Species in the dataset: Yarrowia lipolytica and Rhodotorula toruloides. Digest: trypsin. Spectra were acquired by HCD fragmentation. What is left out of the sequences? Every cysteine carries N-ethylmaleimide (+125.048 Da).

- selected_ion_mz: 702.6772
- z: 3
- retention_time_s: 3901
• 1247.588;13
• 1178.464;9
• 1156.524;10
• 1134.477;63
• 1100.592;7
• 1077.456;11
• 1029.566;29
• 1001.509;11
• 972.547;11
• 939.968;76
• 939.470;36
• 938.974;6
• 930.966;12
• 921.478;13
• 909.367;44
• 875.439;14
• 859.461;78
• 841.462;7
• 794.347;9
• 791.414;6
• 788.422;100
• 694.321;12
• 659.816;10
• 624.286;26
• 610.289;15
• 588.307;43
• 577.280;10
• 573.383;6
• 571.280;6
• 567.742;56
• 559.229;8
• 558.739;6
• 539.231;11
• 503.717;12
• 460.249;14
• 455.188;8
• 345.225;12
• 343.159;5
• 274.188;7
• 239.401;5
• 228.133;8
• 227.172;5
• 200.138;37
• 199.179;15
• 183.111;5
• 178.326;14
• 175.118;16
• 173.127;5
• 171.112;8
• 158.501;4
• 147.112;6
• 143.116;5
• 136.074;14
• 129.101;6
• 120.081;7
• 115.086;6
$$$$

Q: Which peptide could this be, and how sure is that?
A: DGGEAHINDPAGLASLQDAVR (prob. 99%)

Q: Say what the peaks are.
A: 143.116 -> internal-GL-CO; 171.112 -> internal-GL; 175.118 -> y1+; 200.138 -> internal-IN-CO; 228.133 -> internal-IN; 274.188 -> y2+; 343.159 -> internal-IND; 345.225 -> y3+; 455.188 -> b9++; 460.249 -> y4+; 503.717 -> b10++; 539.231 -> b11++; 558.739 -> b12-H2O++; 559.229 -> b12-NH3++; 567.742 -> b12++; 571.280 -> y5-NH3+; 588.307 -> y5+; 624.286 -> b13++; 694.321 -> b15-H2O++; 788.422 -> y7+; 794.347 -> b8+; 841.462 -> y8-H2O+; 859.461 -> y8+; 909.367 -> b9+; 938.974 -> y18++; 972.547 -> y9+; 1029.566 -> y10+; 1077.456 -> b11+; 1100.592 -> y11+; 1134.477 -> b12+

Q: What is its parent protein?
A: Glutamate synthase [NADH] (Rt10032_c02g0635, A0A511K8D7, Rhodotorula toruloides), residues 894 to 914 (other genes whose proteins hold it: 2).

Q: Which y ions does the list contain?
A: y1, y2, y3, y4, y5, y7, y8, y9, y10, y11 and y18.